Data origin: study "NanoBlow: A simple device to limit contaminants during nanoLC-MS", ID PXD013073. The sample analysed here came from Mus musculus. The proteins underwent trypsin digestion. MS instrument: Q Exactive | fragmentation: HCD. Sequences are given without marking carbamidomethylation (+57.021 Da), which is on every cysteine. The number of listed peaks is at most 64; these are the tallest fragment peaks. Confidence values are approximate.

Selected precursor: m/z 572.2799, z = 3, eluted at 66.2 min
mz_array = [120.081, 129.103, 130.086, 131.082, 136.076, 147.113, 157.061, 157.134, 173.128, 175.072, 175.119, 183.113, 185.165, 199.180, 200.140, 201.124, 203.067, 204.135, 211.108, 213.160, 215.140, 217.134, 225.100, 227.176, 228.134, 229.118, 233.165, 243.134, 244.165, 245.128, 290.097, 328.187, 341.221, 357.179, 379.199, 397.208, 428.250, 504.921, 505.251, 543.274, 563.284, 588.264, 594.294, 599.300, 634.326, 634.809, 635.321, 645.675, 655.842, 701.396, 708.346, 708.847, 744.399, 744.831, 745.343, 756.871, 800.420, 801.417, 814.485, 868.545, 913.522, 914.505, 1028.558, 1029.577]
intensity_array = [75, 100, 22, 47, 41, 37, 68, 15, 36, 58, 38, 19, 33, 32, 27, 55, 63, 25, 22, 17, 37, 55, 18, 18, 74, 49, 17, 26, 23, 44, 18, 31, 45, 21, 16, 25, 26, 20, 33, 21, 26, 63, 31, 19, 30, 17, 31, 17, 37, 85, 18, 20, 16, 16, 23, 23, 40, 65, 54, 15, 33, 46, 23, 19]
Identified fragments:
120.081  imm. F
129.103  y1-H2O
130.086  y1-NH3
136.076  imm. Y
147.113  y1
175.072  a2
203.067  b2
204.135  y2
504.921  y13^3+
505.251  y13^3+ 13C
588.264  y6
634.809  y11^2+
708.346  y12^2+
708.847  y12^2+ 13C
756.871  y13^2+
Shortlist: {"SDPFLEFYKPGDDGK": "90%"}
Elemental formula: C79H111N17O26
Calculated monoisotopic mass: 1713.7886 Da
Precursor mass error: +17.0 ppm
Share of listed intensity explained: 28%
Backbone bonds with an ion: 6 of 14
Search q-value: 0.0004
Neutral mass: 1713.818 Da
Order not shown by the fragments: S1-D2, L5-K9, P10-D13